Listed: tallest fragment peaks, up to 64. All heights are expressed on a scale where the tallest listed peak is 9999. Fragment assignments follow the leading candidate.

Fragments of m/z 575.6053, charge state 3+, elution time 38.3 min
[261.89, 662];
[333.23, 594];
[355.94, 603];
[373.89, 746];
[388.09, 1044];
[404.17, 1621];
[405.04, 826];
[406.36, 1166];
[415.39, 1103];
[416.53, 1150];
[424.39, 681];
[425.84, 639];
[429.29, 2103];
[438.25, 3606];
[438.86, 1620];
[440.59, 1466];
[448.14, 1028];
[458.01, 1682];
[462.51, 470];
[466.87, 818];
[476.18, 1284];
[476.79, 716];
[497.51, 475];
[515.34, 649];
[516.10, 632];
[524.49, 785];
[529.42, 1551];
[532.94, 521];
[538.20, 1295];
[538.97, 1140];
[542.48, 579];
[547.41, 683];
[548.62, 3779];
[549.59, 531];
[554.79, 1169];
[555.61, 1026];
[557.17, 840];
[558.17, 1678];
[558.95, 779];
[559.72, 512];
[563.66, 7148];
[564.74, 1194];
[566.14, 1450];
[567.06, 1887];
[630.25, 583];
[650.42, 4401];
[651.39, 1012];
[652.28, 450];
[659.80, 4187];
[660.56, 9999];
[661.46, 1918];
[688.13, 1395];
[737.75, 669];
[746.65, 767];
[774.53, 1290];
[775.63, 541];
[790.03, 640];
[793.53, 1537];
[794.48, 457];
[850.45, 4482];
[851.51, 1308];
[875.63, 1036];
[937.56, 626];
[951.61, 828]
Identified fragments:
- y3, 333.23
- y8²⁺, 425.84
- b7²⁺, 438.25
- b8-H2O²⁺, 458.01
- b8²⁺, 466.87
- b9-H2O²⁺, 529.42
- y10²⁺, 532.94
- y14³⁺ or b9²⁺, 538.20
- y6, 650.42
- y6 iso1, 651.39
- b12-H2O²⁺, 688.13
- b6, 774.53
- b6 iso1, 775.63
- b14²⁺, 790.03
- y7, 793.53
- y7 iso1, 794.48
- y8, 850.45
- y8 iso1, 851.51
- b7, 875.63
- y9, 951.61
Suggested sequence: IREDM[+15.9949]LTGE[+14.0157]SDDVSK - 90%
PTMs: oxidation on M5 and methylation on E9
Backbone bonds with an ion: 7 of 14
Precursor neutral mass: 1723.794 Da

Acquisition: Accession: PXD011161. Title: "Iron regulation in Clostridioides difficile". The material is from Clostridioides difficile 050-P50-2011. The proteins were cleaved with trypsin. MS/MS on LTQ Orbitrap Elite, fragmentation by CID. Fragment tolerance: 0.5 m/z.